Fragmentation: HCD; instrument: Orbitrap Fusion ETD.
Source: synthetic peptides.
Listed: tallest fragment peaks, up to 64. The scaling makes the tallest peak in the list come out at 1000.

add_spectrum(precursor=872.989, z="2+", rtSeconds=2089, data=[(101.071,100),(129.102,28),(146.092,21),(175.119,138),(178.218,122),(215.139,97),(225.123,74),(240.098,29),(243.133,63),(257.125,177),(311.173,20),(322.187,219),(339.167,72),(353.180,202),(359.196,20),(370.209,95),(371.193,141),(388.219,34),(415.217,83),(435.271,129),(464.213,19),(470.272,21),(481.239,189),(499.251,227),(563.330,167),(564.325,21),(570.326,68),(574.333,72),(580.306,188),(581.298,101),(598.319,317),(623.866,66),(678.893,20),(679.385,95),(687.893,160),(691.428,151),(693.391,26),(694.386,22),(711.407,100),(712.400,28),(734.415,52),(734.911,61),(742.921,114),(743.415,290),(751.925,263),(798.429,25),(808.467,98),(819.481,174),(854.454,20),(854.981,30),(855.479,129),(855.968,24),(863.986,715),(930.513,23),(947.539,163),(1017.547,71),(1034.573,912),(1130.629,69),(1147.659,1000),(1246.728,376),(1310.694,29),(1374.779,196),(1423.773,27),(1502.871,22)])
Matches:
1. ELQQVISQQKQIFR (prob. 99%)
Modified residues: none
Elemental formula: C77H129N23O23
Explained intensity: 91%
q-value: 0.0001
Observed mass: 1743.963 Da
Stretches of unproven order: none
Interpreted peaks: y1+ (175.119), y2+ (322.187), y3+ (435.271), y4+ (563.330), y5+ (691.428), y6+ (819.481), y7+ (947.539), y8+ (1034.573), y9+ (1147.659), y9++ (574.333), y10+ (1246.728), y10++ (623.866), y11+ (1374.779), y11++ (687.893), y12++ (751.925), y13++ (808.467), b2+ (243.133), b3+ (371.193), b4+ (499.251), b5+ (598.319), b6+ (711.407), b7+ (798.429), b11+ (1310.694), b12+ (1423.773), b12++ (712.400), y7-NH3+ (930.513), y8-NH3+ (1017.547), y9-NH3+ (1130.629), y11-H2O++ (678.893), y11-NH3++ (679.385), y12-H2O++ (742.921), y12-NH3++ (743.415), b2-H2O+ (225.123), b3-H2O+ (353.180), b4-H2O+ (481.239), b5-H2O+ (580.306), b5-NH3+ (581.298), b6-H2O+ (693.391), b6-NH3+ (694.386), a2+ (215.139), a5+ (570.326), prec-H2O++ (863.986), QQ internal (257.125), LQQ internal (370.209), immonium Q (101.071), y4+ isotope (564.325)